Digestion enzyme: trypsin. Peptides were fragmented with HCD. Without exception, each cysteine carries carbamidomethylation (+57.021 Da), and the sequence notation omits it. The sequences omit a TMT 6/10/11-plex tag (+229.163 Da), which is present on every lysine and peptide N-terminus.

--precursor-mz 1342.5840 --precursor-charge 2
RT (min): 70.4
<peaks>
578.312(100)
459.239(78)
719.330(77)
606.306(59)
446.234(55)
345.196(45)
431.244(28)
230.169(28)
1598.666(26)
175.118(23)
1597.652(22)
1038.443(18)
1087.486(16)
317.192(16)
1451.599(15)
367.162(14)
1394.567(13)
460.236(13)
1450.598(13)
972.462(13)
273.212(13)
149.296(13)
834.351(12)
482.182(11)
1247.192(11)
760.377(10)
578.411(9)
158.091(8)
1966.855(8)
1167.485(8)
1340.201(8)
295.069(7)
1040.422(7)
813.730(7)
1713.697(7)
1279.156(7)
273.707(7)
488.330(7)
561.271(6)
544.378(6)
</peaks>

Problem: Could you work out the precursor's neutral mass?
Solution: 2683.153 Da, i.e. (m/z − 1.00728) × 2.

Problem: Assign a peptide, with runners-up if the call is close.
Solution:
1) DNFPGPDDFGPEEGFDASDEAAR | secure

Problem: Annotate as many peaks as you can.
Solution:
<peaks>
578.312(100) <a3+>
459.239(78) <b2+>
719.330(77) <y7+>
606.306(59) <b3+>
446.234(55) <y4+>
345.196(45) <b1+>
431.244(28) <a2+>
230.169(28) <cleaved tag>
1598.666(26) <unassigned>
175.118(23) <y1+>
1597.652(22) <unassigned>
1038.443(18) <y10+>
1087.486(16) <b8+>
317.192(16) <y3+>
1451.599(15) <y14+ 13C>
367.162(14) <PGPD internal>
1394.567(13) <unassigned>
460.236(13) <unassigned>
1450.598(13) <y14+>
972.462(13) <b7+>
273.212(13) <unassigned>
149.296(13) <unassigned>
834.351(12) <y8+>
482.182(11) <PGPDD internal>
1247.192(11) <unassigned>
760.377(10) <b5+>
578.411(9) <unassigned>
158.091(8) <y1-NH3+>
1966.855(8) <unassigned>
1167.485(8) <y11+>
1340.201(8) <unassigned>
295.069(7) <unassigned>
1040.422(7) <unassigned>
813.730(7) <unassigned>
1713.697(7) <unassigned>
1279.156(7) <unassigned>
273.707(7) <unassigned>
488.330(7) <unassigned>
561.271(6) <unassigned>
544.378(6) <unassigned>
</peaks>

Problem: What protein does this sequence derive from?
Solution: pre-mRNA 3' end processing protein WDR33 (Wdr33, Q8K4P0, Mus musculus), residues 1115 to 1137.

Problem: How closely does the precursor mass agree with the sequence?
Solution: The calculated m/z comes out at 1342.5829, for an error of +0.8 ppm.

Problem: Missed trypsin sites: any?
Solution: Count: 0.